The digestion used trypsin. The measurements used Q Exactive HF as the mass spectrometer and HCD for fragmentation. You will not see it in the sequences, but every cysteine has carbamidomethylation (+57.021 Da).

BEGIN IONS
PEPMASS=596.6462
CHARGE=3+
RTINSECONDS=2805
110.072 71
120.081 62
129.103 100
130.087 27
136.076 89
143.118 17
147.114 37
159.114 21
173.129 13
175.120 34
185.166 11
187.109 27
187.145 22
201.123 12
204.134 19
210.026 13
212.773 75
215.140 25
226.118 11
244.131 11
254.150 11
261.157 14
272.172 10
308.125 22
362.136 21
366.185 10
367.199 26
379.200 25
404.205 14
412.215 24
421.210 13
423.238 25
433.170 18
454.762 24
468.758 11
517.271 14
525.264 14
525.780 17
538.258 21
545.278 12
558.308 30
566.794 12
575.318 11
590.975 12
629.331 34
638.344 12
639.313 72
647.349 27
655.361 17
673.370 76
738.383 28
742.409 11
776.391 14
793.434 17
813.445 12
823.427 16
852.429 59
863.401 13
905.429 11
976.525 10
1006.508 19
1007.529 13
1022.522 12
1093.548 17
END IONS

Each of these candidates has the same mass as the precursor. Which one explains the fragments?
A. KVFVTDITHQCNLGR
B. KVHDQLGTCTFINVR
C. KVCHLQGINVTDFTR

It is C, KVCHLQGINVTDFTR. Matched fragment ions of the b and y series: 1 for A, 1 for B and 14 for C.

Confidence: confident
Assigned peaks: 639.313 -> y_5 | 110.072 -> imm. H | 120.081 -> imm. F | 852.429 -> y_7 | 175.120 -> y_1 | 738.383 -> y_6 | 423.238 -> y_3 | 412.215 -> b_7²⁺ | 538.258 -> y_4 | 525.780 -> b_9²⁺ | 823.427 -> b_7 | 525.264 -> b_4 | 517.271 -> b_9-NH3²⁺ | 1022.522 -> y_9 | 638.344 -> b_5 | 590.975 -> precursor-NH3³⁺ | 566.794 -> b_10-NH3²⁺ | 468.758 -> b_8²⁺ | 575.318 -> b_10²⁺